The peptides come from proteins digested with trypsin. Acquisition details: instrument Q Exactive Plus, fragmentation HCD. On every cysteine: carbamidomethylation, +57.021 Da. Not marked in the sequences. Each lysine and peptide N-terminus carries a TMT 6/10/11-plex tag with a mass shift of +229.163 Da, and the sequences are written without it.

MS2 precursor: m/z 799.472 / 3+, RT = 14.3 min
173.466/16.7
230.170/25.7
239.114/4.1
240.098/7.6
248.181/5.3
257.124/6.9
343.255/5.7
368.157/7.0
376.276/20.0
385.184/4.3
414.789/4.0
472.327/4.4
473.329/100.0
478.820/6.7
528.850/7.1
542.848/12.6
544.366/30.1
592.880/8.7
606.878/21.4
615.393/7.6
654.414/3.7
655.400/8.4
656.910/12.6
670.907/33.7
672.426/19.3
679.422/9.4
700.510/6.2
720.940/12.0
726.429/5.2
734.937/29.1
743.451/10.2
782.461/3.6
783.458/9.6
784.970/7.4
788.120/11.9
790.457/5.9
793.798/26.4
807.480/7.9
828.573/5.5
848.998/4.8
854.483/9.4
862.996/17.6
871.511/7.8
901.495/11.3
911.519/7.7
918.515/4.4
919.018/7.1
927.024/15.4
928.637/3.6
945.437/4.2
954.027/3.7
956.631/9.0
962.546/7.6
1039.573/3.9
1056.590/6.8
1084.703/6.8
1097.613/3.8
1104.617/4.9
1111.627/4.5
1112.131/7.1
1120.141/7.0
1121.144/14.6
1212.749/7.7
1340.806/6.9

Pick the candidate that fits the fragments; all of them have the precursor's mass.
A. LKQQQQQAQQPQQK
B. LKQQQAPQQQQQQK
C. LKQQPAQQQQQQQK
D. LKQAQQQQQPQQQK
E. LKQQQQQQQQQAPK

E, peptide LKQQQQQQQQQAPK. Per candidate, the matched b and y ions number 14 for A, 9 for B, 7 for C, 5 for D and 19 for E.

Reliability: high, 99%
Fragment assignments: 230.170 -> whole tag, 257.124 -> internal QQ, 343.255 -> b(1), 376.276 -> y(1), 385.184 -> internal QQQ, 414.789 -> b(3)(2+), 473.329 -> y(2), 478.820 -> b(4)(2+), 542.848 -> b(5)(2+), 544.366 -> y(3), 606.878 -> b(6)(2+), 654.414 -> y(4)-H2O, 655.400 -> y(4)-NH3, 670.907 -> b(7)(2+), 672.426 -> y(4), 700.510 -> b(2), 726.429 -> b(8)-NH3(2+), 734.937 -> b(8)(2+), 783.458 -> y(5)-NH3, 790.457 -> b(9)-NH3(2+), 793.798 -> parent-NH3(3+), 828.573 -> b(3), 854.483 -> b(10)-NH3(2+), 862.996 -> b(10)(2+), 911.519 -> y(6)-NH3, 918.515 -> b(11)-NH3(2+), 919.018 -> b(11)-NH3(2+) isotope, 927.024 -> b(11)(2+), 928.637 -> a(4), 954.027 -> b(12)-NH3(2+), 956.631 -> b(4), 962.546 -> b(12)(2+), 1039.573 -> y(7)-NH3, 1212.749 -> b(6), 1340.806 -> b(7)